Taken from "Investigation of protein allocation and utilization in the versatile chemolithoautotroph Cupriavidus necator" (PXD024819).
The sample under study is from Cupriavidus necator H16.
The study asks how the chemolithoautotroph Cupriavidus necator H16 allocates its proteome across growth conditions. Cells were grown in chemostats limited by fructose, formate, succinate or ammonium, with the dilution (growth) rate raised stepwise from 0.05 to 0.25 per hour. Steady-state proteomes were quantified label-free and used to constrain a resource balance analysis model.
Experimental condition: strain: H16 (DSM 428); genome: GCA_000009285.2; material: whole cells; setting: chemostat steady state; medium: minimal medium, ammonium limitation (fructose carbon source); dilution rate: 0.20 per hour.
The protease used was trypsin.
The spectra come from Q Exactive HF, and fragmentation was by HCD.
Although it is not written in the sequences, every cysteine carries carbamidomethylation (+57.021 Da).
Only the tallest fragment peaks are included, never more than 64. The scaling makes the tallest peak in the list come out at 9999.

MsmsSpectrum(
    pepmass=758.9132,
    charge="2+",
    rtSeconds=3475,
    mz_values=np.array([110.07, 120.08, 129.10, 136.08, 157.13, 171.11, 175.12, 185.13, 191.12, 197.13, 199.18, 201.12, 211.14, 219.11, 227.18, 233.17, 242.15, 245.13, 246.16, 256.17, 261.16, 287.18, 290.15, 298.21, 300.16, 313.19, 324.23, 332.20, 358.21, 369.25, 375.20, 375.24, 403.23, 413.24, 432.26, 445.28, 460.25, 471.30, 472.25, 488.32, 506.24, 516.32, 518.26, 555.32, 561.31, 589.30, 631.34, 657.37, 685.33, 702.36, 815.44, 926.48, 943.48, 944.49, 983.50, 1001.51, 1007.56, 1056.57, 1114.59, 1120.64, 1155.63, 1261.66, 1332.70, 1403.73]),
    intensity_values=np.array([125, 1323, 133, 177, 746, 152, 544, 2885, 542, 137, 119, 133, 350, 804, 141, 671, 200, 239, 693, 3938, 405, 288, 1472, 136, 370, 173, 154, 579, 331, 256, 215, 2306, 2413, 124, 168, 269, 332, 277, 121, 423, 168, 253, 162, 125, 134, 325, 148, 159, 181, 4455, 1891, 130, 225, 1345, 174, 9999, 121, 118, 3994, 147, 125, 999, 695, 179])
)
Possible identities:
1. IAAFIGELPVMEAR (confidence 99%)
Modified residues: none; Observed mass: 1515.812 Da; Residues the ladder does not order: P9-V10
Matched peaks: 120.08 [immonium F], 157.13 [a2], 171.11 [int. IG], 175.12 [y1], 185.13 [b2], 191.12 [int. AF-CO], 197.13 [int. PV], 211.14 [int. LP], 219.11 [int. AF], 233.17 [int. FI-CO], 246.16 [y2], 256.17 [b3], 261.16 [int. FI], 290.15 [int. AAF], 300.16 [int. IGE], 332.20 [int. AFI], 375.20 [y3], 375.24 [a4], 403.23 [b4], 413.24 [int. IGEL], 488.32 [a5], 506.24 [y4], 516.32 [b5], 685.33 [y6-NH3], 702.36 [y6], 815.44 [y7], 926.48 [y8-H2O], 944.49 [y8], 983.50 [y9-H2O], 1001.51 [y9], 1114.59 [y10], 1261.66 [y11], 1332.70 [y12], 1403.73 [y13]